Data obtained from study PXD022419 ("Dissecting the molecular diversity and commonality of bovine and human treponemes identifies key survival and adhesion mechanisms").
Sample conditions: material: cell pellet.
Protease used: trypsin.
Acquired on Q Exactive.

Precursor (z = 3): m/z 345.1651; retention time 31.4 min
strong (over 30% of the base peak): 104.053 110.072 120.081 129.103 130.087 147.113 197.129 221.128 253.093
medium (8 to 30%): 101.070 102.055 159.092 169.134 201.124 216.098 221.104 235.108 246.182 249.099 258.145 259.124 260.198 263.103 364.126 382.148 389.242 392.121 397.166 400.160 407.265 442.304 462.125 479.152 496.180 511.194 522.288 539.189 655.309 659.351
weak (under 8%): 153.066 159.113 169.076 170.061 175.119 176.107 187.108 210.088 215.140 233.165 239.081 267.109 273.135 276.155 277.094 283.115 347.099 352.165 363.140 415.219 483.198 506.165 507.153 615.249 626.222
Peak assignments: y1+ = 147.11, y2+ = 260.20, y3+ = 407.27, y4+ = 522.29, y5+ = 659.35, y1-H2O+ = 129.10, y1-NH3+ = 130.09, internal HDF = 400.16, internal NEHD = 496.18, E immonium = 102.06, M immonium = 104.05, H immonium = 110.07, F immonium = 120.08
Candidate sequences:
- MNEHDFLK	99%
Modified residues: none
Elemental formula: C45H68N12O14S
Calculated monoisotopic mass: 1032.4699 Da
Share of listed intensity explained: 51%
Bonds covered: 5 of 7
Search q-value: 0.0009